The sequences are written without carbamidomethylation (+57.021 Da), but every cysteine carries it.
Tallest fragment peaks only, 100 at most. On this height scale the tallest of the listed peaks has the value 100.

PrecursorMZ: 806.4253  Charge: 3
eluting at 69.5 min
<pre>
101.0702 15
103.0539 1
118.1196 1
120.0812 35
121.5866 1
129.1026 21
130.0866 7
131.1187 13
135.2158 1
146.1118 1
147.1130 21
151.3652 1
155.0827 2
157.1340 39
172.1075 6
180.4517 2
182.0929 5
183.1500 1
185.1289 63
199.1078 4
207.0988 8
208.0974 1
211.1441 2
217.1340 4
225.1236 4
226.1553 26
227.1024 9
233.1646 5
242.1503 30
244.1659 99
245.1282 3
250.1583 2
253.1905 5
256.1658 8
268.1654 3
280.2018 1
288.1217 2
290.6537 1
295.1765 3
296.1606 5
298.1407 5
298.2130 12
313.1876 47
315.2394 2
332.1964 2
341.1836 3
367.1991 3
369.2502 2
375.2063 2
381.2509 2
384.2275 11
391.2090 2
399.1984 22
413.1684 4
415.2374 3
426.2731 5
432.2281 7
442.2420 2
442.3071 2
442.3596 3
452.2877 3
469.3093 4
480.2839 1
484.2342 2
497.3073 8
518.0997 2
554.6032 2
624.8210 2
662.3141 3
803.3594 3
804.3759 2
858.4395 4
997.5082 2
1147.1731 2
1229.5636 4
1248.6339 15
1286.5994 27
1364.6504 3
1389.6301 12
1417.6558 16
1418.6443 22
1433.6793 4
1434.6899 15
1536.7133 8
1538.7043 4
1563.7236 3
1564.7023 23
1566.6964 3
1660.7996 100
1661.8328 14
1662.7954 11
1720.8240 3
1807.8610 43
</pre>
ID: LALQAIFPEADSFRPVTEGMPK
Estimated confidence: high, 99%
Modified residues: none | Molecular formula: C110H173N27O32S | Mass error: +3.3 ppm | Explained intensity: 68% | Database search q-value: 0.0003 | Protein: FMN-binding domain-containing protein (HMPREF9195_00465, A0AA87NTE0) | Protein positions: 43-64 | Neutral mass: 2416.254 Da
Peak identities:
y1+ 147.1130
y2+ 244.1659
y3+ 375.2063
y4+ 432.2281
y6+ 662.3141
y8+ 858.4395
y11+ 1248.6339
y11++ 624.8210
y13+ 1434.6899
y15+ 1660.7996
y16+ 1807.8610
b2+ 185.1289
b3+ 298.2130
b4+ 426.2731
b5+ 497.3073
y1-H2O+ 129.1026
y1-NH3+ 130.0866
y2-H2O+ 226.1553
y9-NH3+ 997.5082
b3-H2O+ 280.2018
b5-NH3+ 480.2839
a2+ 157.1340
internal PE-CO 199.1078
internal FP-CO 217.1340
internal PE 227.1024
internal LQ 242.1503
internal FP 245.1282
internal TEG 288.1217
internal PEA 298.1407
internal ALQ 313.1876
internal AIF 332.1964
internal SFR 391.2090
internal PEAD 413.1684
immonium Q 101.0702
immonium F 120.0812

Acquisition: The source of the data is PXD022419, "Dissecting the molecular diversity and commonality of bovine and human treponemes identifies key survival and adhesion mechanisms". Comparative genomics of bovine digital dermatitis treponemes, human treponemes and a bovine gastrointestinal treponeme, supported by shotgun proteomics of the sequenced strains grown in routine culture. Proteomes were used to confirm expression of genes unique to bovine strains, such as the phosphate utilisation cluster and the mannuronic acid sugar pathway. Sample conditions: material: cell pellet. Digested with trypsin. The peptides were measured on Q Exactive.